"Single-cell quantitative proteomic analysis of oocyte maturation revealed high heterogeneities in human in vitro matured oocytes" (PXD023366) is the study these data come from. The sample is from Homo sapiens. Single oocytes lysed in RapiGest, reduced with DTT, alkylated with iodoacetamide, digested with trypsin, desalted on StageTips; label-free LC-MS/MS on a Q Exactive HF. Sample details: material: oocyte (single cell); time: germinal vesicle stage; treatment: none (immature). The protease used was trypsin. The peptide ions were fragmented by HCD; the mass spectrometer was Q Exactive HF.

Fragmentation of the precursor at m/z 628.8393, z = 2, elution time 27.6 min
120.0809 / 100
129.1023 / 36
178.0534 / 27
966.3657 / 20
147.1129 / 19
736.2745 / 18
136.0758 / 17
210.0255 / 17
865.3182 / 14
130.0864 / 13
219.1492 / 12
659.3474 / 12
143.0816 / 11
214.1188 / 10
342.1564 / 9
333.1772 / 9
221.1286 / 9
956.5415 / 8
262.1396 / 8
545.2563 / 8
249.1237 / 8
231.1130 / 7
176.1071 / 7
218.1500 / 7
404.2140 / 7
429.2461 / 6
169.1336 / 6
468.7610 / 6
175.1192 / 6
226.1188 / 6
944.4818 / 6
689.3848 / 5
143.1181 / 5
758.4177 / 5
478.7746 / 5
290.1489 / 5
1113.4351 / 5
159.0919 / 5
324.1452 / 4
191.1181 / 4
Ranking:
#1 KLELDIPDDAK (90%)
Error: -1.5 ppm
Share of listed intensity explained: 19%
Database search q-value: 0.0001
Source protein: Disks large-associated protein 5 (DLGAP5, Q15398)
Organism: Homo sapiens
Precursor neutral mass: 1255.664 Da
Order not fixed by the main ion series: K1-I6, P7-D8
Matched peaks: 129.10 y1-H2O; 130.09 y1-NH3; 147.11 y1; 218.15 y2; 333.18 y3; 545.26 y5